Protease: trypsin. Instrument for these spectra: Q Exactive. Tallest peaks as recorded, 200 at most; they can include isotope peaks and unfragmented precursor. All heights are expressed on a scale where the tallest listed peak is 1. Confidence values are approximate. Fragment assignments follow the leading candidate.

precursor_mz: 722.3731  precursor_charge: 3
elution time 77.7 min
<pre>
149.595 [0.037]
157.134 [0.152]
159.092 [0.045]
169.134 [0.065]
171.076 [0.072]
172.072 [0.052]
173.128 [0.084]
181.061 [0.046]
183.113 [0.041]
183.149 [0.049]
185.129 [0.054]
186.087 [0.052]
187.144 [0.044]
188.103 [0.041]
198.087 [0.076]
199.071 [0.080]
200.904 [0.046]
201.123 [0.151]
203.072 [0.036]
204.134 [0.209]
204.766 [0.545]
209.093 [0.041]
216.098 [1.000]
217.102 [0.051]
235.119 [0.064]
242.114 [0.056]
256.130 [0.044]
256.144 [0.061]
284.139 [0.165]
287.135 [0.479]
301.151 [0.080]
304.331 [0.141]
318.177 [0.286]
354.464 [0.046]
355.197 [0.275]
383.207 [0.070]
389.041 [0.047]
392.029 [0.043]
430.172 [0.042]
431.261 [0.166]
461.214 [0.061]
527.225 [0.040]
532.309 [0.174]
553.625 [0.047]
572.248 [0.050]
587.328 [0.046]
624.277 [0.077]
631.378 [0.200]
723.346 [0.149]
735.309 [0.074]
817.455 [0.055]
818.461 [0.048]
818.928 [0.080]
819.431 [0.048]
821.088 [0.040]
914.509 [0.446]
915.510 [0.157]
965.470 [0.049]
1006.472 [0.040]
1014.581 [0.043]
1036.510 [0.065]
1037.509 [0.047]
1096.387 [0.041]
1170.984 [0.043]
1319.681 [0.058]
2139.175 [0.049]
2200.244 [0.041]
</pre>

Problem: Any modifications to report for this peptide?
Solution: No, none to report.

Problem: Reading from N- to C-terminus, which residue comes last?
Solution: It is lysine (K).

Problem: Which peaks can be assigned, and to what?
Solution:
204.134: y2 +GK
318.177: y3 +N
431.261: y4 +I
532.309: y5 +T
631.378: y6 +V
817.455: y7 +W
914.509: y8 +P
818.928: y14++
216.098: b2 +TN
287.135: b3 +A
301.151: y3-NH3
198.087: b2-H2O
199.071: b2-NH3
188.103: a2
157.134: int(AL-CO)
172.072: int(NG)
173.128: int(VT-CO)
183.113: int(VT-H2O)
185.129: int(AL)
186.087: int(NA)
201.123: int(VT)
235.119: int(PH)
256.144: int(PW-CO)
284.139: int(PW)
383.207: int(VPW)
430.172: int(HEY)
461.214: int(EPPH)
527.225: int(PHEY)
624.277: int(PPHEY)
723.346: int(PPHEYV)
159.092: W immonium
217.102: b2 13C
818.461: y7 13C
819.431: y14++ 13C
915.510: y8 13C

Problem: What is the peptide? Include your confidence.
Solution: TNALEPPHEYVPWVTINGK
Match confidence: secure
Competing matches: none

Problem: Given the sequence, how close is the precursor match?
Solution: The error is +1.0 ppm, given a calculated m/z of 722.3724.

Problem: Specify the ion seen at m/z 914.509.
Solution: It is y8 at m/z 914.509: the last 8 residues (PWVTINGK), charge 1+.

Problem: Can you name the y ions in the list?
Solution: y2, y3, y4, y5, y6, y7, y8 and y14.

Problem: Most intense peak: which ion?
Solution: Peak m/z 216.098 -> b2: the first 2 residues (TN), charge 1+.